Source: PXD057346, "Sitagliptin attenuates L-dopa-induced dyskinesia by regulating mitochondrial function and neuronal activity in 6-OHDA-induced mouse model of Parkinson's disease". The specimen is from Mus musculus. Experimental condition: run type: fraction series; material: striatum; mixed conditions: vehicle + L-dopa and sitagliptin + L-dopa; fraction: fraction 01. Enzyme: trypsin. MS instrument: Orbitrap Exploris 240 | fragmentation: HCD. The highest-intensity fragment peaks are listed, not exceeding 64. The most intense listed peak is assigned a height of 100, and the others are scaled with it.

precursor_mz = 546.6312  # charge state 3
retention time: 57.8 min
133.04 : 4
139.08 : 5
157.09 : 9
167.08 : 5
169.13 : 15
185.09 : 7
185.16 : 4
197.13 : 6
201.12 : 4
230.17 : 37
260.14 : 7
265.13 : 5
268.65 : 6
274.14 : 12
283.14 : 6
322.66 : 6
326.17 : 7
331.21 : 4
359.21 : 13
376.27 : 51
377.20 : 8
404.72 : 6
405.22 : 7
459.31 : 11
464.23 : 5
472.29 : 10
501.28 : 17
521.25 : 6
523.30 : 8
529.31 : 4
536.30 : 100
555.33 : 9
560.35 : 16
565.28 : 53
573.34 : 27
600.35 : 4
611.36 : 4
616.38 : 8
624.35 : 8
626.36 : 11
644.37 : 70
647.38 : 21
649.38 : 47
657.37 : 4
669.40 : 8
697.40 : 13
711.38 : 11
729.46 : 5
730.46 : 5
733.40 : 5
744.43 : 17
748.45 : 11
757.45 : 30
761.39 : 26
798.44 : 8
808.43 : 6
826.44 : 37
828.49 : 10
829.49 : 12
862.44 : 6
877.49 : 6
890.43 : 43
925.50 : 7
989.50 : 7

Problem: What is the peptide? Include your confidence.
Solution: [TMT6plex]-M[Oxidation]STPVEVLC[Carbamidomethyl]K[TMT6plex], 99%

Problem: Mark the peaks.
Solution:
536.30	y2
565.28	b3
376.27	y1
649.38	y3
890.43	b6
230.17	whole tag
826.44	b6-CH4SO
761.39	b5
501.28	b3-CH4SO
697.40	b5-CH4SO
748.45	y4
377.20	b1
326.17	int(PVE)
260.14	y2-NH3++
925.50	b7-CH4SO
989.50	b7
862.44	a6
268.65	y2++
877.49	y5
733.40	a5
464.23	b2
133.04	imm. C(cam)

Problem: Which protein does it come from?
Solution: Casein kinase I isoform alpha (Csnk1a1, Q8BK63), residues 241 to 250.

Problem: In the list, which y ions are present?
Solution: y1, y2, y3, y4 and y5.

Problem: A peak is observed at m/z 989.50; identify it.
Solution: That peak, m/z 989.50, is b7: the first 7 residues (MSTPVEV), charge 1+.

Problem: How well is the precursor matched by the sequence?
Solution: From the calculated m/z, 546.6384, an error of -13.2 ppm follows.